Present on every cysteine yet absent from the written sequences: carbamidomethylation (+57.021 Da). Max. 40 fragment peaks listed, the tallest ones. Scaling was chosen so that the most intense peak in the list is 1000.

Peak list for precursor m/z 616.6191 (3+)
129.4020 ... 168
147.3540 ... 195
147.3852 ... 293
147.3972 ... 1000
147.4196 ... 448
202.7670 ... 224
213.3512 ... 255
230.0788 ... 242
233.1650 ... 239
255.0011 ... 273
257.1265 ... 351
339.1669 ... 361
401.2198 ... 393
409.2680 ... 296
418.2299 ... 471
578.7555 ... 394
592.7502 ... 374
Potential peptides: {"NDDHNHASVGHVFPSSK": "90%"}
Elemental formula: C78H114N26O27
Matched intensity: 25%
Backbone bonds with an ion: 4 of 16
Order not fixed by the main ion series: N1-D2, D3-G10, V12-F13, P14-K17
Peaks accounted for: 418.2299 is y4+ | 401.2198 is y7++ | 230.0788 is b2+ | 592.7502 is b11++

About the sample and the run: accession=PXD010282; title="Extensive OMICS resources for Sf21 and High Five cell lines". Organisms in this study: Spodoptera frugiperda and Trichoplusia ni. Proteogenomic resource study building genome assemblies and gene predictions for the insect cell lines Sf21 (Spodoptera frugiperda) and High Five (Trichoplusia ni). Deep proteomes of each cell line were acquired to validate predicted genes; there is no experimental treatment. Recorded for this sample: strain: High Five; material: cells; extract: tryptic peptides, high pH reversed-phase prefractionated; method: MaxQuant Andromeda peak list, HCD FTMS. Digestion: trypsin. Multiply charged fragments may be listed at their singly charged m/z, since the data were charge-deconvoluted.